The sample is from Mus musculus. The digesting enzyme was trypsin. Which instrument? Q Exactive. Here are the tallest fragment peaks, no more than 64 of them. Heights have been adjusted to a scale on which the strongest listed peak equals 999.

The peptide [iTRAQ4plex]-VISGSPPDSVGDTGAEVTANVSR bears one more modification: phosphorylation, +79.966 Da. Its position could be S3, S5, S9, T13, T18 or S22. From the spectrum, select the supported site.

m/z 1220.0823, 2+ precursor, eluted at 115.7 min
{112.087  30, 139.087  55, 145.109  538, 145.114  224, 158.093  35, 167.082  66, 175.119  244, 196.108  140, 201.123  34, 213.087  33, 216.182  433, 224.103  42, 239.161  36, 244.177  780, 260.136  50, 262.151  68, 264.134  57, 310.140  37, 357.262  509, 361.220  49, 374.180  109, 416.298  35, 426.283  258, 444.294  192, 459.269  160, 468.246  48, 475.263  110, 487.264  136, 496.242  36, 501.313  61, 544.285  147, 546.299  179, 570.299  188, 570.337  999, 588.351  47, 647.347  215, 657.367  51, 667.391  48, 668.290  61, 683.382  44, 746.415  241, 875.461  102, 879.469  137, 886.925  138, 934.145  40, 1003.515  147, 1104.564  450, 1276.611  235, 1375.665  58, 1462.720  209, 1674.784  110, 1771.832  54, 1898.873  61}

There is a fit between b3 at 444.294 and b4 at 501.313 and S5, and none between b3 at 444.294 and b4 at 501.313 and S3. S5 accounts for y15 at 1462.720, y17 at 1674.784 and y18 at 1771.832, which S9 cannot do. Judged by y11 at 1104.564, y13 at 1276.611 and y15 at 1462.720, the fit is to S5 and not to T13. Modified at S5: [iTRAQ4plex]-VISGS[Phospho]PPDSVGDTGAEVTANVSR.

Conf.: 0.99
Assigned peaks: 175.119 = y1, 262.151 = y2, 361.220 = y3, 475.263 = y4, 546.299 = y5, 647.347 = y6, 746.415 = y7, 875.461 = y8, 1003.515 = y10, 1104.564 = y11, 1276.611 = y13, 1462.720 = y15, 1674.784 = y17, 1771.832 = y18, 244.177 = b1, 357.262 = b2, 444.294 = b3, 501.313 = b4, 158.093 = y1-NH3, 426.283 = b3-H2O, 570.337 = b5-H3PO4, 667.391 = b6-H3PO4, 879.469 = b8-H3PO4, 216.182 = a1, 416.298 = a3, 201.123 = int(IS), 213.087 = int(PD), 310.140 = int(PPD), 496.242 = int(PPDSV), 112.087 = immonium R-NH3, 145.109 = whole tag